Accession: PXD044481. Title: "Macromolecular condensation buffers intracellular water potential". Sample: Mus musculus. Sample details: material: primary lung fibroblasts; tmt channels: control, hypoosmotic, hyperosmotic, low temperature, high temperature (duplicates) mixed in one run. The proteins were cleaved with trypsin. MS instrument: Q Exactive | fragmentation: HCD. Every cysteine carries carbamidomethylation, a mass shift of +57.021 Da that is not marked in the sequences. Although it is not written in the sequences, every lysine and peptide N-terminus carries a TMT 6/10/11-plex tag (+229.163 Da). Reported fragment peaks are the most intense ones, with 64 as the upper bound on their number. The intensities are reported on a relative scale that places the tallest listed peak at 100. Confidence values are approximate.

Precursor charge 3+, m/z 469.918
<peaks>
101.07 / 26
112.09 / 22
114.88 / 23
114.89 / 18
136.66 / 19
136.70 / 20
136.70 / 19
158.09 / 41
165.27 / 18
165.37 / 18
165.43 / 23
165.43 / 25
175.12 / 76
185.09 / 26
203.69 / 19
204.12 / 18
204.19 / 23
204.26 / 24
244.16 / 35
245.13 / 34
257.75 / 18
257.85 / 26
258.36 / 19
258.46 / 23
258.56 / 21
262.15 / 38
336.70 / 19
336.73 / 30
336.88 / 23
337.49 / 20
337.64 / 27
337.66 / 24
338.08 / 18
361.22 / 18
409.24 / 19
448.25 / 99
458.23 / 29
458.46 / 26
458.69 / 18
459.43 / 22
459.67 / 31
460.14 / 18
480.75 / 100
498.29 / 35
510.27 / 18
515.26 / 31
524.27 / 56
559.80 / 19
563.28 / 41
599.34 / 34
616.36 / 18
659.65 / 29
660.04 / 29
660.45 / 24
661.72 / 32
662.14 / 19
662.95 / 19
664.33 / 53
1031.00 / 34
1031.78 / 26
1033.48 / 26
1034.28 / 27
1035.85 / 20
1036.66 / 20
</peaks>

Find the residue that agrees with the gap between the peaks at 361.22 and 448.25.
That is a gap of 87.03, so it matches serine (S) (residue mass 87.03).

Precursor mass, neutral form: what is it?
Subtract 1.00728 from the m/z and multiply the result by 3: 1406.732 Da.

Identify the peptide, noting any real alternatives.
RETQTDSVSR
Confidence: almost certain
Other possibilities: none close

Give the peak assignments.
[(101.07, "imm. Q"), (112.09, "imm. R-NH3"), (158.09, "y1-NH3"), (175.12, "y1"), (245.13, "y2-NH3"), (262.15, "y2"), (361.22, "y3"), (448.25, "y4"), (480.75, "b6++"), (498.29, "b2-NH3"), (515.26, "b7-H2O++"), (524.27, "b7++"), (563.28, "y5"), (599.34, "b3-NH3"), (616.36, "b3"), (664.33, "y6")]

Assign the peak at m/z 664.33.
m/z 664.33 corresponds to y6, i.e. the last 6 residues (TDSVSR), charge 1+.

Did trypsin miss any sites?
Missed after R1; count 1.